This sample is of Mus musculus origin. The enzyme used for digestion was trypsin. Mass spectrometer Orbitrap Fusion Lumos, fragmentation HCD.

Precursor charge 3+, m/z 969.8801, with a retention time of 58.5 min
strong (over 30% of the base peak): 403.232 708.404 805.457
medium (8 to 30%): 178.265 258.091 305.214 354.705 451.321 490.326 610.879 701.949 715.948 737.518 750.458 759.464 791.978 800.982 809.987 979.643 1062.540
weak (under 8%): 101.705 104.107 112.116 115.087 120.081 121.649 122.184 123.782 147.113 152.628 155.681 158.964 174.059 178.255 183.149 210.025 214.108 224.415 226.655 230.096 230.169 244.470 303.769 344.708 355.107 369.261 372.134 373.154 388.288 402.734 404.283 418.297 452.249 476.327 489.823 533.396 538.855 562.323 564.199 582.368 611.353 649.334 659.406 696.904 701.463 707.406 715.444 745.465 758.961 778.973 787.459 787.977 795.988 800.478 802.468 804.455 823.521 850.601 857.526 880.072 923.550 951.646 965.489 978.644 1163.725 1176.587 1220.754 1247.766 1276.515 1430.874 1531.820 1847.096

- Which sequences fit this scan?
  (tmtpro)-K(tmtpro)LEPSGPISTINPC(cam)PPC(cam)K(tmtpro)
Probability: 0.99

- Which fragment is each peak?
  805.457 (y4), 403.232 (y4²⁺), 708.404 (y3), 800.982 (b10-H2O²⁺), 979.643 (b3), 715.948 (b8²⁺), 490.326 (b3²⁺), 610.879 (b6²⁺), 759.464 (b9²⁺), 1062.540 (y6), 451.321 (y1), 809.987 (b10²⁺), 354.705 (y3²⁺), 258.091 (internal-PC(cam)), 750.458 (b9-H2O²⁺), 737.518 (b1), 305.214 (tag ion), 659.406 (b7²⁺), 1176.587 (y7), 965.489 (y5), 611.353 (y2), 850.601 (b2), 857.526 (b11-H2O²⁺), 230.096 (internal-PC(cam)-CO), 923.550 (b12²⁺), 1220.754 (b6), 1163.725 (b5), 582.368 (b5²⁺), 538.855 (b4²⁺), 372.134 (internal-NPC(cam)), 951.646 (a3), 369.261 (b1²⁺), 452.249 (internal-PSGPI)

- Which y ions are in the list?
  y1, y2, y3, y4, y5, y6 and y7.